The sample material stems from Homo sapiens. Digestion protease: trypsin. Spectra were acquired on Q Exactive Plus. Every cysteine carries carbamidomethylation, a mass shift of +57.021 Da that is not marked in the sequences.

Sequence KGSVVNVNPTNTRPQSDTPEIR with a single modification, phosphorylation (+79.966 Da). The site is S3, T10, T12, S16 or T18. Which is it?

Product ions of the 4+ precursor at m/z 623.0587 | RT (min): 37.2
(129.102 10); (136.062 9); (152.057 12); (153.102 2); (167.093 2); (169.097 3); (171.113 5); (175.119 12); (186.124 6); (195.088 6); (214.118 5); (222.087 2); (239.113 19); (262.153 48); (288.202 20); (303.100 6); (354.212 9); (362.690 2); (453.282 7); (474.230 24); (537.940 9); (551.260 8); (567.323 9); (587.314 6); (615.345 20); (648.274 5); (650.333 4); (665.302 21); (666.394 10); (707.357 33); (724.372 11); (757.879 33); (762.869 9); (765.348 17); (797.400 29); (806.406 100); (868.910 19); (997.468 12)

Result: site S3, KGS[Phospho]VVNVNPTNTRPQSDTPEIR. Putting the modification on S3 matches b6+ at 665.302, y13++ at 757.879 and y14++ at 806.406; putting it on T10 does not. Ion evidence (y12++ at 707.357, y13++ at 757.879 and y14++ at 806.406) fits S3, not T12. The assignment to S3 agrees with y12++ at 707.357, y13++ at 757.879 and y14++ at 806.406, while the assignment to S16 does not.

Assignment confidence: confident
Identified fragments: 169.10 [b2-NH3+] | 175.12 [y1+] | 186.12 [b2+] | 214.12 [VN internal] | 288.20 [y2+] | 354.21 [b4-H3PO4+] | 453.28 [b5-H3PO4+] | 537.94 [y14+++] | 551.26 [b5+] | 567.32 [b6-H3PO4+] | 615.35 [y5+] | 648.27 [b6-NH3+] | 650.33 [y11++] | 665.30 [b6+] | 666.39 [b7-H3PO4+] | 707.36 [y12++] | 757.88 [y13++] | 797.40 [y14-H2O++] | 806.41 [y14++]